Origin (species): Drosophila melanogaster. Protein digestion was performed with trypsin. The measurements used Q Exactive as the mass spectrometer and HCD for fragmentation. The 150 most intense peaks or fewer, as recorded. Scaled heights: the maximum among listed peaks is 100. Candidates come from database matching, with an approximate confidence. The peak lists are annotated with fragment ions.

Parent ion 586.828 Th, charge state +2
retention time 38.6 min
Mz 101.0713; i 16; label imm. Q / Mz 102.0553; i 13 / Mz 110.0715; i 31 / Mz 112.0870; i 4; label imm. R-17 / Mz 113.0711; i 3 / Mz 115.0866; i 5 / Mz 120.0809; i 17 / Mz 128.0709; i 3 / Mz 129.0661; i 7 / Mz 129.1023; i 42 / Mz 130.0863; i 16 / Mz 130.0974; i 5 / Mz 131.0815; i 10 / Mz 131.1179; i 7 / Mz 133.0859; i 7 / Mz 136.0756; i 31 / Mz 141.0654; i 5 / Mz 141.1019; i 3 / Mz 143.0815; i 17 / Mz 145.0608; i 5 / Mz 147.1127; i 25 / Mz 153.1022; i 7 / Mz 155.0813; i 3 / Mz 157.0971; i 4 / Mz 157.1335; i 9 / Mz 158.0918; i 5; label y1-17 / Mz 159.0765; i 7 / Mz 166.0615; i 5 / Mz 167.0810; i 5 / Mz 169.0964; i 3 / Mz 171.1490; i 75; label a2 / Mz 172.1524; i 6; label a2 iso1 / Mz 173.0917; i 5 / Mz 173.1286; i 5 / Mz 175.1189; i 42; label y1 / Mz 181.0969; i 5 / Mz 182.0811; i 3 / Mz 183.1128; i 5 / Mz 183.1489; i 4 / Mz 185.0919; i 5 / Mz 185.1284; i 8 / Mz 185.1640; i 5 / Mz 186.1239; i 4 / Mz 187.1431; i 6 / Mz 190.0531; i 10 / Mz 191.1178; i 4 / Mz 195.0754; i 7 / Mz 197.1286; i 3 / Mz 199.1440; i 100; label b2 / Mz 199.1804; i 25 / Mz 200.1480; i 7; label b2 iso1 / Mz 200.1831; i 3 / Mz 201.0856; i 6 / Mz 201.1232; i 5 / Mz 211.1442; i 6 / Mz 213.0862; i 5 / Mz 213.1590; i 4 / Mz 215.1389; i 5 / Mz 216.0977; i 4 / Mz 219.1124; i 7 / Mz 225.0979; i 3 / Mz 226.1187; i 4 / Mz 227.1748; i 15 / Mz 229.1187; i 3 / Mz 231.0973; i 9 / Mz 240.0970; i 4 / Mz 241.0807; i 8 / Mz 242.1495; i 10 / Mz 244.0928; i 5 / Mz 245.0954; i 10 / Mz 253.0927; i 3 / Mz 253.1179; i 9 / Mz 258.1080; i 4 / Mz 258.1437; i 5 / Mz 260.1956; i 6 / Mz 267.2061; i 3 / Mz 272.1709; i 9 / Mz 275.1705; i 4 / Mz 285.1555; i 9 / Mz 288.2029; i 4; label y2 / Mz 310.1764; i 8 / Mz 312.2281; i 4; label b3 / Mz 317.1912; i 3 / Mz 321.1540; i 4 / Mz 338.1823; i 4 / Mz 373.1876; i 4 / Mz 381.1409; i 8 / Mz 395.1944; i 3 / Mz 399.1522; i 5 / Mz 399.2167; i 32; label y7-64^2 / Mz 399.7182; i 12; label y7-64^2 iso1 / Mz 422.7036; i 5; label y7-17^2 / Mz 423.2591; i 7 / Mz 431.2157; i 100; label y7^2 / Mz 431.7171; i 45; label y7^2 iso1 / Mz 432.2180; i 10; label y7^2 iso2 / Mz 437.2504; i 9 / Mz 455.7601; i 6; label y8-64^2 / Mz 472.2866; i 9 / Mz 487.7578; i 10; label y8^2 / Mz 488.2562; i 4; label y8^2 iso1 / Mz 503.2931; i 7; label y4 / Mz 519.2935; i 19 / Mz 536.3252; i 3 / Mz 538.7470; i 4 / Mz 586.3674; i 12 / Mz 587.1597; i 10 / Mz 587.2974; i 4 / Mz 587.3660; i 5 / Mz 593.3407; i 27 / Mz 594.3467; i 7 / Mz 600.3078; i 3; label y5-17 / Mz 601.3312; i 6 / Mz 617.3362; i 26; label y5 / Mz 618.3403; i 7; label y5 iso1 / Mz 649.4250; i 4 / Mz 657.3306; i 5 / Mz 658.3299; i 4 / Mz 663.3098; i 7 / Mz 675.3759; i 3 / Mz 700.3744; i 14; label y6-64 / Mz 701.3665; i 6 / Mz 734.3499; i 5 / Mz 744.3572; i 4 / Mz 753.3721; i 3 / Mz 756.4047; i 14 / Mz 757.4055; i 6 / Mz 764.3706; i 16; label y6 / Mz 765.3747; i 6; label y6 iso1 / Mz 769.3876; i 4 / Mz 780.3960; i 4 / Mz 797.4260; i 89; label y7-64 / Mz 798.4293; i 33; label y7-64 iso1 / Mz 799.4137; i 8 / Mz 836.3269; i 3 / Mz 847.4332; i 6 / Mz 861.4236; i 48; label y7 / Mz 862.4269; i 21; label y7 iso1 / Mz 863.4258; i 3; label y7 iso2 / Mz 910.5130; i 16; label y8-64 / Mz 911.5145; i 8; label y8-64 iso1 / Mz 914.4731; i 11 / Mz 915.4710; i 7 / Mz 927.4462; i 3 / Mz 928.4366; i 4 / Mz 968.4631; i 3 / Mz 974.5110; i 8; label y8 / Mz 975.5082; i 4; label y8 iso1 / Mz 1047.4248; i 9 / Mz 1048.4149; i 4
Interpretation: VVLPM(ox)NSQIR
Posterior probability: 0.99
Mods: oxidation on M5
Bond coverage: 7 of 9